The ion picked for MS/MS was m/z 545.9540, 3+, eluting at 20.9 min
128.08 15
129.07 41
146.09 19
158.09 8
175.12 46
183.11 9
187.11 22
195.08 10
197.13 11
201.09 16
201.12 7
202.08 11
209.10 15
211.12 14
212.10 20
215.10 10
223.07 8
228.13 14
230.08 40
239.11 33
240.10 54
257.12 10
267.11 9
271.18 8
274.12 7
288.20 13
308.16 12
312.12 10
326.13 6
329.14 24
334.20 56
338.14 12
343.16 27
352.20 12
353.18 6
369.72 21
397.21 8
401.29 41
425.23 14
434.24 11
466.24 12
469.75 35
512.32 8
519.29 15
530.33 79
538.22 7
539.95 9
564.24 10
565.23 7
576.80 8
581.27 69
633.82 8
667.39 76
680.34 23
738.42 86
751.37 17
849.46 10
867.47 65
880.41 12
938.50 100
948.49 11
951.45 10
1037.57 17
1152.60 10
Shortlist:
1. QQLNDVAEAHELLR - 0.99
Modified residues: none
Calculated mass: 1634.8376 Da
Mass error: +1.5 ppm
Matched intensity: 84%
Bonds covered: 12 of 13
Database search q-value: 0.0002
What each peak is: 158.09 y1-NH3, 175.12 y1, 187.11 internal DV-CO, 201.09 internal AE, 202.08 internal ND-CO, 209.10 internal AH, 215.10 internal DV, 228.13 internal LN, 230.08 internal ND, 239.11 b2-H2O, 240.10 b2-NH3, 257.12 b2, 267.11 internal HE, 271.18 y2-NH3, 288.20 y2, 329.14 internal NDV, 334.20 y5^2, 338.14 internal EAH, 343.16 internal LND, 352.20 b3-H2O, 353.18 b3-NH3, 369.72 y6^2, 401.29 y3, 425.23 y7-H2O^2, 434.24 y7^2, 466.24 b4-H2O, 469.75 y8^2, 512.32 y4-H2O, 519.29 y9^2, 530.33 y4, 539.95 precursor-H2O^3, 576.80 y10^2, 581.27 b5-H2O, 633.82 y11^2, 667.39 y5, 680.34 b6-H2O, 738.42 y6, 751.37 b7-H2O, 849.46 y7-H2O, 867.47 y7, 880.41 b8-H2O, 938.50 y8, 951.45 b9-H2O, 1037.57 y9, 1152.60 y10

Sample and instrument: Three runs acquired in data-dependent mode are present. Digestion protease: trypsin. The peptide ions were fragmented by HCD.